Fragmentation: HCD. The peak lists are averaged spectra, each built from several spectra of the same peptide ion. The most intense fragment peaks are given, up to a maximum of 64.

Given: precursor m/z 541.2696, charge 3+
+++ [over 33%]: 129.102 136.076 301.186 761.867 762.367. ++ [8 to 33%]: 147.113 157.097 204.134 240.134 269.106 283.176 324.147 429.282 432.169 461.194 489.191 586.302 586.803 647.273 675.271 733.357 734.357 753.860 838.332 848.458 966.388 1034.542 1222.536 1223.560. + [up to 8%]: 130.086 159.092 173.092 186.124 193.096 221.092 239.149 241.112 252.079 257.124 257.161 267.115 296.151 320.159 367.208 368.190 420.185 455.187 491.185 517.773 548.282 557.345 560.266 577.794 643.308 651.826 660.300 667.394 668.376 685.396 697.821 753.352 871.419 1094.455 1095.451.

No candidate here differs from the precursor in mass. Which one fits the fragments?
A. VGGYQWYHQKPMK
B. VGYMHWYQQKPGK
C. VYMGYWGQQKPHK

VGYMHWYQQKPGK, option B. Number of matched b and y ions: 5 for A, 15 for B and 3 for C.

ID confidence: confident
Ion assignments:
m/z 129.10: a2
m/z 130.09: y1-NH3
m/z 136.08: imm. Y
m/z 147.11: y1
m/z 157.10: b2
m/z 159.09: imm. W
m/z 186.12: y2-H2O
m/z 193.10: GY-CO internal
m/z 204.13: y2
m/z 221.09: GY internal
m/z 241.11: MH-CO internal
m/z 257.12: QQ internal
m/z 257.16: QK internal
m/z 269.11: MH internal
m/z 283.18: y3-H2O
m/z 296.15: HW-CO internal
m/z 301.19: y3
m/z 320.16: b3
m/z 324.15: HW internal
m/z 420.19: YQQ internal
m/z 429.28: y4
m/z 432.17: YMH internal
m/z 455.19: MHW internal
m/z 489.19: GYMH internal
m/z 517.77: y8(2+)
m/z 548.28: YQQK internal
m/z 557.35: y5
m/z 577.79: y9-NH3(2+)
m/z 586.30: y9(2+)
m/z 586.80: y9(2+) M+1
m/z 643.31: y10-NH3(2+)
m/z 651.83: y10(2+)
m/z 668.38: y6-NH3
m/z 685.40: y6
m/z 733.36: y11(2+)
m/z 753.35: y12-NH3(2+)
m/z 761.87: y12(2+)
m/z 762.37: y12(2+) M+1
m/z 848.46: y7
m/z 1034.54: y8